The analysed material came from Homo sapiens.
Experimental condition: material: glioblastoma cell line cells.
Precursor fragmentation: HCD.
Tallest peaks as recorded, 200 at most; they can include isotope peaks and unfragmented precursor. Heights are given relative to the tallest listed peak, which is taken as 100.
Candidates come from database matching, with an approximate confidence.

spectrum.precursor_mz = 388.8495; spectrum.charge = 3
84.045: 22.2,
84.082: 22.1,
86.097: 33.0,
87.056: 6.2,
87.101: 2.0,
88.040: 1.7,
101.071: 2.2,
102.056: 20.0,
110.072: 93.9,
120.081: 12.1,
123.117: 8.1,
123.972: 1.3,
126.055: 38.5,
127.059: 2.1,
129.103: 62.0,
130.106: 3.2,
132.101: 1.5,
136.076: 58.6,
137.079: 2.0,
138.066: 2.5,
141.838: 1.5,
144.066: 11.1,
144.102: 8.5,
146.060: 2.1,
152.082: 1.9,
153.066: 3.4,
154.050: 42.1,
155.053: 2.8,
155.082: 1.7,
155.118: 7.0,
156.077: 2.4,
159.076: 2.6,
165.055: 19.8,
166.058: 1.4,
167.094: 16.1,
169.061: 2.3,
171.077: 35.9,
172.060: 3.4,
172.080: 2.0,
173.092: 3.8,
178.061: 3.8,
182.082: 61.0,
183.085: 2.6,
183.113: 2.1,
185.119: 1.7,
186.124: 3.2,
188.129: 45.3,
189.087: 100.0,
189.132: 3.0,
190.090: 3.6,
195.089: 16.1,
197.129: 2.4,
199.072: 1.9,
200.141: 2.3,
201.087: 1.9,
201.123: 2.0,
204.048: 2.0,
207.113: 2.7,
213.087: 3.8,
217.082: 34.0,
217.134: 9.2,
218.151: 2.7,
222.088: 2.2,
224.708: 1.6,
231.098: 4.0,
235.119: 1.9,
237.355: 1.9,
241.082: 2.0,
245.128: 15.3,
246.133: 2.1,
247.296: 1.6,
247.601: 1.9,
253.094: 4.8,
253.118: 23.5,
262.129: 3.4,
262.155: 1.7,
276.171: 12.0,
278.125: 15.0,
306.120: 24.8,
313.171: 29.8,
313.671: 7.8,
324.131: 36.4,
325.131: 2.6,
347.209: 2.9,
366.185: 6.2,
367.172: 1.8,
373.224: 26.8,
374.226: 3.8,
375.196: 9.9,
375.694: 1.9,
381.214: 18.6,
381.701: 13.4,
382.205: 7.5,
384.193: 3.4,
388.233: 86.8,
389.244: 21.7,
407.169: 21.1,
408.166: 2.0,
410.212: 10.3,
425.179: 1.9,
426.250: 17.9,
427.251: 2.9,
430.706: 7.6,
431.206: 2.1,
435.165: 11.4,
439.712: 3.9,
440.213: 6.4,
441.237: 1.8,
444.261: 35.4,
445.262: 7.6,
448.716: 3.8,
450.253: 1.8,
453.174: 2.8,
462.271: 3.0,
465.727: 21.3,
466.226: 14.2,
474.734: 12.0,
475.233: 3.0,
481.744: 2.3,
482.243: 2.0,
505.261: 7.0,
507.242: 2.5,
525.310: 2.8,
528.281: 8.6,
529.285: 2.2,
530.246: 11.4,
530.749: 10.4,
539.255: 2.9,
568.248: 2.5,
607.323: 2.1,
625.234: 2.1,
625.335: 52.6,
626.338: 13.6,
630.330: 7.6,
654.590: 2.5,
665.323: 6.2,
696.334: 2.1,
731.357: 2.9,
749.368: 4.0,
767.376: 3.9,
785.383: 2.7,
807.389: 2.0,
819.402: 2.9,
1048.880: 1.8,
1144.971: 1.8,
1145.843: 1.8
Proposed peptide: TDEGHPFKAY (prob. 0.50); alternatively SEEGHPFKAY (prob. 0.40)
Assignments under the best match: [(84.05, "immonium E-18"), (84.08, "immonium K-17"), (88.04, "immonium D"), (102.06, "immonium E"), (110.07, "immonium H"), (120.08, "immonium F"), (136.08, "immonium Y"), (137.08, "immonium Y isotope"), (182.08, "y_1"), (183.09, "y_1 isotope"), (189.09, "a_2"), (190.09, "a_2 isotope"), (199.07, "b_2-18"), (217.08, "b_2"), (253.12, "y_2"), (306.12, "int(EGH-18)"), (313.17, "y_5^2+"), (313.67, "y_5^2+ isotope"), (324.13, "int(EGH)"), (325.13, "int(EGH) isotope"), (347.21, "int(FKA)"), (373.22, "int(PFK)"), (374.23, "int(PFK) isotope"), (381.21, "y_3"), (381.70, "y_6^2+"), (382.21, "y_6^2+ isotope"), (410.21, "y_7^2+"), (444.26, "int(PFKA)"), (445.26, "int(PFKA) isotope"), (465.73, "y_8-18^2+"), (466.23, "y_8-18^2+ isotope"), (474.73, "y_8^2+"), (475.23, "y_8^2+ isotope"), (528.28, "y_4"), (529.29, "y_4 isotope"), (625.34, "y_5"), (626.34, "y_5 isotope")]